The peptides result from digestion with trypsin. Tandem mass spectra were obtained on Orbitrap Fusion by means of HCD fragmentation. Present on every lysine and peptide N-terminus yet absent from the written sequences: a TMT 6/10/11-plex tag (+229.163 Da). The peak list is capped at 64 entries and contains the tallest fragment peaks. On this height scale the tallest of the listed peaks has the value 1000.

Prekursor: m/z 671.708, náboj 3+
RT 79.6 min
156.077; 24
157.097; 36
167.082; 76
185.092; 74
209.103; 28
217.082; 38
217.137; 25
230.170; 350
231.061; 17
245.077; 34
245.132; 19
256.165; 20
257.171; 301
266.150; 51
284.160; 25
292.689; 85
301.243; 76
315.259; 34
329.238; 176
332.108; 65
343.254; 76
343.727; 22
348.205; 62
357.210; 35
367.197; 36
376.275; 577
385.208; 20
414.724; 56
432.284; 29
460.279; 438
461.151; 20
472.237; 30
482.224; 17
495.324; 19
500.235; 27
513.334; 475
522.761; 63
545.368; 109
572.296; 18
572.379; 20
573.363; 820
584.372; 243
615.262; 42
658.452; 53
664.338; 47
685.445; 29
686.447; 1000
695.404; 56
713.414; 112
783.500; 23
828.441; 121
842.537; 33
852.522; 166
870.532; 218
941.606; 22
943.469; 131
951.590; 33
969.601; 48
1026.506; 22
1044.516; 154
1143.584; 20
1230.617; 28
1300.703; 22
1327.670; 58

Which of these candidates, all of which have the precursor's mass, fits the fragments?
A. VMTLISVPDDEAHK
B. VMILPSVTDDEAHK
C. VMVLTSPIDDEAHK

B. Matched b and y ions: 14 for A, 26 for B and 14 for C.

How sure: very high, 99%
Explained peaks: 376.28 = y1+ +K | 513.33 = y2+ +H | 257.17 = y2++ | 584.37 = y3+ +A | 292.69 = y3++ | 713.41 = y4+ +E | 357.21 = y4++ | 828.44 = y5+ +D | 414.72 = y5++ | 943.47 = y6+ +D | 472.24 = y6++ | 1044.52 = y7+ +T | 522.76 = y7++ | 1143.58 = y8+ +V | 572.30 = y8++ | 1230.62 = y9+ +S | 1327.67 = y10+ +P | 664.34 = y10++ | 329.24 = b1+ +V | 460.28 = b2+ +M | 573.36 = b3+ +I | 686.45 = b4+ +L | 783.50 = b5+ +P | 870.53 = b6+ +S | 969.60 = b7+ +V | 1300.70 = b10+ +TDD | 495.32 = y2-H2O+ | 695.40 = y4-H2O+ | 348.21 = y4-H2O++ | 1026.51 = y7-H2O+ | 852.52 = b6-H2O+ | 951.59 = b7-H2O+ | 301.24 = a1+ | 432.28 = a2+ | 545.37 = a3+ | 658.45 = a4+ | 842.54 = a6+ | 941.61 = a7+ | 157.10 = int(PS-CO) | 167.08 = int(PS-H2O) | 185.09 = int(PS) | 209.10 = int(AH) | 217.08 = int(TD) | 217.14 = int(MI-CO) | 231.06 = int(DD) | 245.08 = int(DE) | 245.13 = int(MI) | 266.15 = int(PSV-H2O) | 284.16 = int(PSV) | 332.11 = int(TDD) | 385.21 = int(PSVT) | 461.15 = int(TDDE) | 500.24 = int(PSVTD) | 615.26 = int(PSVTDD) | 230.17 = whole tag